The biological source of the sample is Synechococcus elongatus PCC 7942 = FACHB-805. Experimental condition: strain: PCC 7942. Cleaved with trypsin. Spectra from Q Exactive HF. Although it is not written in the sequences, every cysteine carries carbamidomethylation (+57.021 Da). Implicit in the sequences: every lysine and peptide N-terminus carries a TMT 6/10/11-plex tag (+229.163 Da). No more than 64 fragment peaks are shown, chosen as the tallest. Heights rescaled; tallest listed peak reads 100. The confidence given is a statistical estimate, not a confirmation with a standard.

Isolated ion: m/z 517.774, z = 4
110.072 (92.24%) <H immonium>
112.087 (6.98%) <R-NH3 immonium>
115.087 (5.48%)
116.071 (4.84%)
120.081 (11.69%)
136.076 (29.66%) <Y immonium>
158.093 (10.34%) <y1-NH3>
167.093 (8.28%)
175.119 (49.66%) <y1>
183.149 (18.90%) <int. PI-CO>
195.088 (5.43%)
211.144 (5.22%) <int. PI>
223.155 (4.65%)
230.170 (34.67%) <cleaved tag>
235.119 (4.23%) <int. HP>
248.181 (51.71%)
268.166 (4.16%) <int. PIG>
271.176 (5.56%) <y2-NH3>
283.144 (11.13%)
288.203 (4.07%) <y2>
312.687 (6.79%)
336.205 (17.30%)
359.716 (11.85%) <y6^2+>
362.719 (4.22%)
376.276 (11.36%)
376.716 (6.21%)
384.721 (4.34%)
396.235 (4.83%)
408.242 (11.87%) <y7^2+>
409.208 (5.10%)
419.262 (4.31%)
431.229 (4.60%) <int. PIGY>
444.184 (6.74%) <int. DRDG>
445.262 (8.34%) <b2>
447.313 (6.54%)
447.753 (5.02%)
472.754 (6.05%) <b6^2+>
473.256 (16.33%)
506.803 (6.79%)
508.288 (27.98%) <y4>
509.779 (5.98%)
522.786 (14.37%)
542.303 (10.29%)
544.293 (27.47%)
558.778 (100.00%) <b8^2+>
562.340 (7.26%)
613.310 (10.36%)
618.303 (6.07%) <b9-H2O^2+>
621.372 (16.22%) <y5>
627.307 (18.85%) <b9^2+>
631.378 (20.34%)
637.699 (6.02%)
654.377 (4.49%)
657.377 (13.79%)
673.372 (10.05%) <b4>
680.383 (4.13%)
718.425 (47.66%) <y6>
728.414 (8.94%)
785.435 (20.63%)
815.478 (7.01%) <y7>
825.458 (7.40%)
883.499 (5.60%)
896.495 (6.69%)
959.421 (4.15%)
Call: SQLDRDGDHPPIGYIR (confidence 99%)
Mods: only the fixed ones; Formula: C87[13C]4H143N26[15N]O28; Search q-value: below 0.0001; Precursor neutral mass: 2067.067 Da; Residues the ladder does not order: S1-Q2, L3-D4, R5-D6, G7-D8, G13-Y14
Probably mixed in: NEAIAGHITLER, 3+, precursor 518.29. Ions: b2 473.256, b3 544.293, y5 631.378, b4 657.377, b5 728.414, b6 785.435, y7 825.458, y8 896.495